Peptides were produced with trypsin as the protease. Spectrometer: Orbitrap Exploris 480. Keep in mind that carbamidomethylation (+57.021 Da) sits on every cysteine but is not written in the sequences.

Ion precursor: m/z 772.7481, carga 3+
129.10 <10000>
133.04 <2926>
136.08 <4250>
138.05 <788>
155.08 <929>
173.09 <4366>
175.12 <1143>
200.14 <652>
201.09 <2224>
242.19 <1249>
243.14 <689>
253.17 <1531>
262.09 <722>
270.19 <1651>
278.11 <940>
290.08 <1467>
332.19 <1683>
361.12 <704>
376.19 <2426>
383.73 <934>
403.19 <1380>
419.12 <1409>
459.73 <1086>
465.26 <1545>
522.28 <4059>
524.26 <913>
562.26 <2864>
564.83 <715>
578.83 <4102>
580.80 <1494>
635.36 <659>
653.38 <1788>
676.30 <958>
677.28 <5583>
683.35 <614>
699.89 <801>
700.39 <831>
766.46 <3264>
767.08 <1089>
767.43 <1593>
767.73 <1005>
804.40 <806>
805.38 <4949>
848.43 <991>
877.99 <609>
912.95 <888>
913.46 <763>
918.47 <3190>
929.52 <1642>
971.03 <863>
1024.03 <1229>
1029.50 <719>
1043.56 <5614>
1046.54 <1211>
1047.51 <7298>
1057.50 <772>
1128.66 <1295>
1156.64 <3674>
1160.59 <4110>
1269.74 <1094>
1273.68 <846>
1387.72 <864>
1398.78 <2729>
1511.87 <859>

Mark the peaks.
175.12 (y1 +R) | 376.19 (y3 +SN) | 562.26 (y5 +AN(deam)) | 677.28 (y6 +D) | 805.38 (y7 +K) | 403.19 (y7^2+) | 918.47 (y8 +I) | 459.73 (y8^2+) | 1047.51 (y9 +E) | 524.26 (y9^2+) | 1160.59 (y10 +I) | 580.80 (y10^2+) | 1273.68 (y11 +I) | 1387.72 (y12 +N) | 1024.03 (y18^2+) | 270.19 (b2 +LR) | 653.38 (b6) | 766.46 (b7 +L) | 383.73 (b7^2+) | 929.52 (b8 +Y) | 465.26 (b8^2+) | 1043.56 (b9 +N) | 522.28 (b9^2+) | 1156.64 (b10 +I) | 578.83 (b10^2+) | 1269.74 (b11 +I) | 1398.78 (b12 +E) | 699.89 (b12^2+) | 1511.87 (b13 +I) | 877.99 (b15^2+ +KD) | 971.03 (b17^2+ +AN(deam)) | 1029.50 (y9-H2O) | 253.17 (b2-NH3) | 767.08 (precursor-NH3^3+) | 242.19 (IK internal) | 243.14 (IE internal) | 278.11 (YN internal) | 136.08 (imm. Y) | 700.39 (b12^2+ 13C)

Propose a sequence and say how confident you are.
  LRPASQLYNIIEIKDAN(deam)SNR | almost certain